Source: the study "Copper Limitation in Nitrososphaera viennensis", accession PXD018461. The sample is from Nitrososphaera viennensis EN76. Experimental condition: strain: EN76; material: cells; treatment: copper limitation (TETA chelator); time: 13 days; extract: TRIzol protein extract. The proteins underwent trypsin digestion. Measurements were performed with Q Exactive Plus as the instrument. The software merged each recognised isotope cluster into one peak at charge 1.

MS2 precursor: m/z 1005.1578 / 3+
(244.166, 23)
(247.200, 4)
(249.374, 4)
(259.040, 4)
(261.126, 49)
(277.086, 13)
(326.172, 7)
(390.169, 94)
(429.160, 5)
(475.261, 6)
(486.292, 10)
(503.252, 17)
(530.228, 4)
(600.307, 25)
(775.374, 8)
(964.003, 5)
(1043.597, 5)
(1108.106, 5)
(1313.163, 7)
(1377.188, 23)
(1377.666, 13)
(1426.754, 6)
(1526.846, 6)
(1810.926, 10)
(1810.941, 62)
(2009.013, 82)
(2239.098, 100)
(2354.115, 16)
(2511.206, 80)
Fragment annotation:
2239.098 → y20
390.169 → b3
2511.206 → y23
1810.941 → y16
261.126 → b2
244.166 → y2
503.252 → b4
277.086 → internal-M(+15.99)E
486.292 → y4
326.172 → b3-CH4SO
475.261 → a4
429.160 → internal-PTDD
Interpretation: LM(+15.99)ELGTNPTDDPARWEQESGVGKLEPK
Est. probability: 0.90
Modifications: oxidation on M2; Elemental formula: C129H205N35O46S; Monoisotopic mass: 3012.4499 Da; Error: +0.6 ppm; Protein: Putative ferritin, Dps family protein (dps5, A0A060HW00); Position in protein: 70-96; Protein's organism: Nitrososphaera viennensis; Residues whose order the peaks leave open: L1-M2, G5-N7, P8-D11, P12-K23, L24-E25, P26-K27